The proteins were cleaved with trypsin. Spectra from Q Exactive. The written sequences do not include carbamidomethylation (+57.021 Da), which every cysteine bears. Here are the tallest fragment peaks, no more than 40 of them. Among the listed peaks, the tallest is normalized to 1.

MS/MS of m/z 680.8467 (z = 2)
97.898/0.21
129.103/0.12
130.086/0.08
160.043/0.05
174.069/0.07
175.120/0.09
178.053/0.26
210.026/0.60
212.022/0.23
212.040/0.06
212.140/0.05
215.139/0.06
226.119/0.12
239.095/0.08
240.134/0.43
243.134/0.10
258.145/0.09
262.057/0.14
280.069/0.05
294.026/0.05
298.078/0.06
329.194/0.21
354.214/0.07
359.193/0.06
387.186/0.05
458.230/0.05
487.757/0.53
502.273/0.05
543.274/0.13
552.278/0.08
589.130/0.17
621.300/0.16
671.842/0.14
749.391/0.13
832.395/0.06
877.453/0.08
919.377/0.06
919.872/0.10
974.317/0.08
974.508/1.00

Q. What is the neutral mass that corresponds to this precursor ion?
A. Mass (neutral) 1359.679 Da, computed as (m/z − 1.00728) × 2.

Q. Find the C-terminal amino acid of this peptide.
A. Arginine, i.e. R.

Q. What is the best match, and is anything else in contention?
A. GSLEPQKYEGPR
Assignment confidence: confident

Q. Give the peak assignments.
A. y1 = 175.12; int. LE-CO = 215.14; int. PQ = 226.12; b3-H2O = 240.13; int. LE = 243.13; b3 = 258.15; y3 = 329.19; int. PQK = 354.21; a4 = 359.19; b4 = 387.19; y8++ = 487.76; y9-H2O++ = 543.27; y9++ = 552.28; y5 = 621.30; parent-H2O++ = 671.84; y6 = 749.39; y7 = 877.45; y8 = 974.51

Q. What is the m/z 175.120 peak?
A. Ion: y1. m/z: 175.120. Corresponds to the last residue (R), charge 1+.

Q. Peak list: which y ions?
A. y1, y3, y5, y6, y7, y8 and y9.